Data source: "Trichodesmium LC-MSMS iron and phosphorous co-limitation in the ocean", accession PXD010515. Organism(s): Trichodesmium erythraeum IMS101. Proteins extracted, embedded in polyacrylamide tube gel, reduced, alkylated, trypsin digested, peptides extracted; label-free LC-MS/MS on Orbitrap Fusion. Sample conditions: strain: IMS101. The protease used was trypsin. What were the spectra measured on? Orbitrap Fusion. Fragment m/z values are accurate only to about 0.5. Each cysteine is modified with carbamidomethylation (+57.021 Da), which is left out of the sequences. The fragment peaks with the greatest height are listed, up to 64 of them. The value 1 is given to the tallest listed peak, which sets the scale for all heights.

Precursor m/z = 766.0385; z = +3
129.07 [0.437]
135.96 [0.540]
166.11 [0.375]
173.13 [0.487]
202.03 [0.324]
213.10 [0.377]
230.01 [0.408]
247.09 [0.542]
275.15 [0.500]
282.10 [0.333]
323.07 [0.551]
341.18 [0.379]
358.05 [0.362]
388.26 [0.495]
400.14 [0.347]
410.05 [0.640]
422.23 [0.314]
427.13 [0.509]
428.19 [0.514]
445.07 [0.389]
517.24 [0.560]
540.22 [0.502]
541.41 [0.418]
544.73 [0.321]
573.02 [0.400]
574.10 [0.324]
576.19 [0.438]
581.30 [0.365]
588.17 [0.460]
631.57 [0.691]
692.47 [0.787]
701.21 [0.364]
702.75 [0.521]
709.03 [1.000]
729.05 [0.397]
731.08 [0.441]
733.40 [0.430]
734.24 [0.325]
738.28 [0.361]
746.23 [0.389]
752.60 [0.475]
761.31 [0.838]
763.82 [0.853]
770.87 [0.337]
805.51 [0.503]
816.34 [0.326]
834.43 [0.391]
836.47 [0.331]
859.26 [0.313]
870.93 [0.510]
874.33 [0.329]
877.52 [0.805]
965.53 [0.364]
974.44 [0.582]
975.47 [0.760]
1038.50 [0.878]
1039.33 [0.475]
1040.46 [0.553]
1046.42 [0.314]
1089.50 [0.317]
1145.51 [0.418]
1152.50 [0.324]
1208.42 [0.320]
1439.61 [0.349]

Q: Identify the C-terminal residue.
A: K = lysine.

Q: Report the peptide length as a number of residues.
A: Residue count: 21.

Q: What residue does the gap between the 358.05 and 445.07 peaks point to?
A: Here the gap is 87.02, a match for serine (S) with its residue mass of 87.03.

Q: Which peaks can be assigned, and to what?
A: {"y2 +KK": 275.15, "y3 +I": 388.26, "y4 +E": 517.24, "y6 +TD": 733.40, "y7 +T": 834.43, "y9 +GM[Oxidation]": 1038.50, "y10++ +I": 576.19, "b2 +DN": 230.01, "b3 +Q": 358.05, "b4 +S": 445.07, "b9": 974.44, "b10++ +N": 544.73, "b11 +G": 1145.51, "y1-H2O": 129.07, "b4-H2O": 427.13, "b5-H2O": 540.22, "a2": 202.03, "y9 iso1": 1039.33}

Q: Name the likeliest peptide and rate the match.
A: DNQSISITDNGIGM[Oxidation]TTDEIKK (confidence 0.99)

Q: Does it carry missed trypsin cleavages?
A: Missed cleavages: 1; C-terminal to K20.